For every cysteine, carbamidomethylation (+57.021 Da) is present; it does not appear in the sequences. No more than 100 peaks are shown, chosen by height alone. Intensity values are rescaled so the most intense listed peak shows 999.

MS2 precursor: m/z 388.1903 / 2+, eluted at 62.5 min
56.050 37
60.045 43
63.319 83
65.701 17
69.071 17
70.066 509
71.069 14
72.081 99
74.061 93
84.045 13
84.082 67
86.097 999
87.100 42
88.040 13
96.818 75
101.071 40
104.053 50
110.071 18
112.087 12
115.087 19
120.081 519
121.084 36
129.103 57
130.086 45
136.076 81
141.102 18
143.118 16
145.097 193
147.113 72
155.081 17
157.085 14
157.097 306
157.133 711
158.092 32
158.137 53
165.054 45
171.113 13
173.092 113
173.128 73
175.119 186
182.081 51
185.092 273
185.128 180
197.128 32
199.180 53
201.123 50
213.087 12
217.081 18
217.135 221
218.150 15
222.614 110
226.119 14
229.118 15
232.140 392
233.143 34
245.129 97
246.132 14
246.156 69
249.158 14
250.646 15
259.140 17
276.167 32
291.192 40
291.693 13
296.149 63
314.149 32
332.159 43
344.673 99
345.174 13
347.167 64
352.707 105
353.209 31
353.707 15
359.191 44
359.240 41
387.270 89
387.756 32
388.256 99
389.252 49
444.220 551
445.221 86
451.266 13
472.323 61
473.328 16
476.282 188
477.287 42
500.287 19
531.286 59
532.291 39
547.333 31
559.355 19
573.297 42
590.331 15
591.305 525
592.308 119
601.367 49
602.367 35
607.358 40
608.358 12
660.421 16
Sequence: SPFPDGR
Reliability: 99%
Other contenders: none
Modified residues: none
Calculated monoisotopic mass: 774.3661 Da
Mass error: -0.0 ppm
Share of listed intensity explained: 36%
Observed mass: 774.366 Da
Residues the ladder does not order: none
Ion assignments: 444.220 (y4); 120.081 (immonium F); 70.066 (immonium P); 232.140 (y2); 157.097 (a2); 185.092 (b2); 175.119 (y1); 222.614 (y4++); 344.673 (y6++); 445.221 (y4 iso1); 347.167 (y3); 296.149 (y5++); 60.045 (a1); 332.159 (b3); 121.084 (immonium F iso1); 233.143 (y2 iso1); 314.149 (b3-H2O); 158.092 (y1-NH3); 71.069 (immonium P iso1); 88.040 (immonium D); 345.174 (y6++ iso1); 112.087 (immonium R-NH3)

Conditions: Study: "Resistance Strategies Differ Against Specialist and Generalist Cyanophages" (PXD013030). Recorded for this sample: organism: Synechococcus; treatment: cyanophage infection. Digestion protease: trypsin. MS/MS on Q Exactive, fragmentation by HCD.